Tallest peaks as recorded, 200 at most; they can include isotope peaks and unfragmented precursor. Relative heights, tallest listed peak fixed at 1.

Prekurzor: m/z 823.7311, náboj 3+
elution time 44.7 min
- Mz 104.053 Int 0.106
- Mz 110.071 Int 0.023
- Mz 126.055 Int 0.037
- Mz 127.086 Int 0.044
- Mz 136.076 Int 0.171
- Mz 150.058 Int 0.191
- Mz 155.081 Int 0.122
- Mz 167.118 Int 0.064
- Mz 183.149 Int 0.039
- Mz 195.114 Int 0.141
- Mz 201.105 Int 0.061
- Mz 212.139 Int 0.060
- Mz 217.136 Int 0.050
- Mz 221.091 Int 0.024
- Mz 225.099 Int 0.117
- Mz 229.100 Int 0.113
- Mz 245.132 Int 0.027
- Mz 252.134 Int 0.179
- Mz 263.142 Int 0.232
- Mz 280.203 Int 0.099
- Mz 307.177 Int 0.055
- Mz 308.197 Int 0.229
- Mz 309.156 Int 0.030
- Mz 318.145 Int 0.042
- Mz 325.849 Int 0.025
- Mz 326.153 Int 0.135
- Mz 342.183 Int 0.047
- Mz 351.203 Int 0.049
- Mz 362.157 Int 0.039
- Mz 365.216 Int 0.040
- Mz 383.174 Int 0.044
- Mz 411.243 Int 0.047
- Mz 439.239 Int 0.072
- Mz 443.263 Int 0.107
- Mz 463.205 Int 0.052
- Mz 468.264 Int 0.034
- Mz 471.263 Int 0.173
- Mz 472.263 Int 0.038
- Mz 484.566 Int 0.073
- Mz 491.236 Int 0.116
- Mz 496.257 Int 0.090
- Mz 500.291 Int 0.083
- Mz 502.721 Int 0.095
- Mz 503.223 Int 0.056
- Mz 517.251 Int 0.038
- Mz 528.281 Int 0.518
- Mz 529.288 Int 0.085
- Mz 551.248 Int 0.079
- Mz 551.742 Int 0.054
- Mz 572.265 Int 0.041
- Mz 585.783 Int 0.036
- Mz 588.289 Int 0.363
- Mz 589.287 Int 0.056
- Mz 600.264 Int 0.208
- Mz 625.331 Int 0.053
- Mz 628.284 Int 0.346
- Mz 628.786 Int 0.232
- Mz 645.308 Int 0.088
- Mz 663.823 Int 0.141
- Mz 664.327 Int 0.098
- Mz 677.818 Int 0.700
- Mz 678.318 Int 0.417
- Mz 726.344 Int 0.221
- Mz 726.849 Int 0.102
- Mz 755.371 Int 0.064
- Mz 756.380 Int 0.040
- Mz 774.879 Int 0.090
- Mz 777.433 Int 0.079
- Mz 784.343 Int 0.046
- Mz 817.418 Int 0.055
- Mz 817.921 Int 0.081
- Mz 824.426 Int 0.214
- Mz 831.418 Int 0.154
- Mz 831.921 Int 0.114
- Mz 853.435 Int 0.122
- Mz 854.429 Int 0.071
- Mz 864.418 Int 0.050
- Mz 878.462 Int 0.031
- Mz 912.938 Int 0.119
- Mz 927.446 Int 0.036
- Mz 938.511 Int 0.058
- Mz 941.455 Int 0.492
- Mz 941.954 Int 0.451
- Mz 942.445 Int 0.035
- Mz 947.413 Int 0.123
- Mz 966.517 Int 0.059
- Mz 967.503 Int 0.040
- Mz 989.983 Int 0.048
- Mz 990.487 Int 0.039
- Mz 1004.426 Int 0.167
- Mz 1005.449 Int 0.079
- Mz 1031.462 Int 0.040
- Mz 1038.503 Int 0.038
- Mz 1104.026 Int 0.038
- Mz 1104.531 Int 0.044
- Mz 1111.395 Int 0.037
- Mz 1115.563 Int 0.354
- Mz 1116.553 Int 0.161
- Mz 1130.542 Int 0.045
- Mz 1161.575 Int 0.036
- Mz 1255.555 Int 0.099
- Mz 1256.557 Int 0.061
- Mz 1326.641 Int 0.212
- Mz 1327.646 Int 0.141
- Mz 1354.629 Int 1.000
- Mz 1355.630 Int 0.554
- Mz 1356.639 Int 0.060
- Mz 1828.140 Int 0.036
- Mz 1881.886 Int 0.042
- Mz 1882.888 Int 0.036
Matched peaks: immonium M (104.053); immonium H (110.071); int GP-CO (127.086); immonium Y (136.076); y1 (150.058); int GP (155.081); int PP-CO (167.118); int PP (195.114); int PM-CO (201.105); int YG (221.091); b2 (225.099); int PM (229.100); y2-H2O (245.132); int GPP (252.134); y2 (263.142); int PPL (308.197); int GPPG (309.156); int YGP (318.145); int PPM (326.153); int PML (342.183); int PPGV (351.203); b3 (362.157); int GPPM (383.174); int PPML (439.239); b4 (463.205); int PPLY (471.263); int PPLY isotope (472.263); y4 (491.236); b9^2 (502.721); b9^2 isotope (503.223); int PPLYG (528.281); int PPLYG isotope (529.288); b10^2 (551.248); a5 (572.265); y5 (588.289); y5 isotope (589.287); b5 (600.264); int PPLYGP (625.331); b12^2 (628.284); b12^2 isotope (628.786); y6 (645.308); b13^2 (677.818); b13^2 isotope (678.318); b14^2 (726.344); b14^2 isotope (726.849); b7 (784.343); b16^2 (831.418); b16^2 isotope (831.921); b17^2 (912.938); b18^2 (941.455); b18^2 isotope (941.954); b8 (947.413); b19^2 (989.983); b19^2 isotope (990.487); b9 (1004.426); b20^2 (1038.503); b21^2 (1104.026); b21^2 isotope (1104.531); y10 (1115.563); b12 (1255.555); b12 isotope (1256.557); a13 (1326.641); a13 isotope (1327.646); b13 (1354.629); b13 isotope (1355.630); b13 2nd isotope (1356.639)
Call: SHHTHPSYGPPGVPPLYGPPMLM (99%)
Modified residues: none | Molecular formula: C114H165N29O29S2 | Monoisotopic mass: 2468.1769 Da | Mass error: -2.2 ppm | Explained intensity: 79% | Cleavages seen: 18 of 22 | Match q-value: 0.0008 | Taxon: Homo sapiens

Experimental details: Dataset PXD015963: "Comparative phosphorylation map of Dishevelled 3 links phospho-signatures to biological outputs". Organism of origin: Homo sapiens. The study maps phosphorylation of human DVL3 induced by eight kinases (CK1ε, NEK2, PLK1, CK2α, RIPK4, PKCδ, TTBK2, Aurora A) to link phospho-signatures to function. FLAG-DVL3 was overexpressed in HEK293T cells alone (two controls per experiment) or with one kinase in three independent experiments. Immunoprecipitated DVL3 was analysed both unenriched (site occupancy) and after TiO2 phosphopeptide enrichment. Conditions of this sample: strain: HEK293T; material: cells, anti-FLAG immunoprecipitate (DVL3 gel band); genotype: FLAG-DVL3 overexpression; treatment: NEK2 co-expression; extract: unenriched digest. Enzyme: trypsin. Tandem mass spectra were obtained on LTQ Orbitrap Elite by means of HCD fragmentation.